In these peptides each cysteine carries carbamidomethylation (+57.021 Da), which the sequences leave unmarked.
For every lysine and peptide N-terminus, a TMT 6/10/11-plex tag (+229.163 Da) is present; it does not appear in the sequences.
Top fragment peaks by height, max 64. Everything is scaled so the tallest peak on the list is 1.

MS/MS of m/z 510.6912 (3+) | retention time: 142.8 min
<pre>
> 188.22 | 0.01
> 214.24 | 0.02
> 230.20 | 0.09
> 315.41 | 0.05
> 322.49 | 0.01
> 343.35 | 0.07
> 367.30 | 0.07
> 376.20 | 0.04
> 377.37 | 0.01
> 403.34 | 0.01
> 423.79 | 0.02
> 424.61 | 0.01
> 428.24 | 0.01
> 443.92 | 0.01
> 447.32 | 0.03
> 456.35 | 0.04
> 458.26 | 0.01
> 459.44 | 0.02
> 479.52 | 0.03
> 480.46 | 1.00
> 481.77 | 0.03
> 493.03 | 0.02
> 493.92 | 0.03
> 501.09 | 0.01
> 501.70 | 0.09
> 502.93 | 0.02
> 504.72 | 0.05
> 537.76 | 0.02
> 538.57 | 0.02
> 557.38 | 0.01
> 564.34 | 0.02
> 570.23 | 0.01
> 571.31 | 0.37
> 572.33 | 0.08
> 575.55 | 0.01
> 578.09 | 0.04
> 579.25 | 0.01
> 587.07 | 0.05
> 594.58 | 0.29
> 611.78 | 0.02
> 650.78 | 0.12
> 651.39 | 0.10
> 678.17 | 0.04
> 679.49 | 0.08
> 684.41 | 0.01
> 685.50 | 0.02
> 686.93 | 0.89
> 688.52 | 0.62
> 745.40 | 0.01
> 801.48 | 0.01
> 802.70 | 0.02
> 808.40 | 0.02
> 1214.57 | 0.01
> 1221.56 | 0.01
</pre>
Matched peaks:
* 376.20 = y1
* 367.30 = y2(2+)
* 480.46 = y4(2+)
* 537.76 = y5(2+)
* 594.58 = y6(2+)
* 343.35 = b1
* 456.35 = b2
* 571.31 = b3
* 578.09 = b6(2+)
* 315.41 = a1
* 504.72 = parent-H2O(3+)
* 377.37 = y1 M+1
* 572.33 = b3 M+1
Interpretation: ILDLIKK
P(correct): 80%
Not ruled out: LIDLLKK [15%]
I/L variants: identical fragment masses.
Precursor neutral mass: 1529.052 Da

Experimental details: The biological source of the sample is Homo sapiens. Experimental condition: run type: fraction series; material: hiPSC-derived pancreatic endocrine cells and adult pancreatic islets (mixed in TMT pool); extract: basic pH reversed-phase peptide fraction. Proteins were proteolysed with trypsin. Fragmentation by CID; spectra measured on Orbitrap Fusion. Fragments were measured at unit resolution, so match them within 0.5 m/z.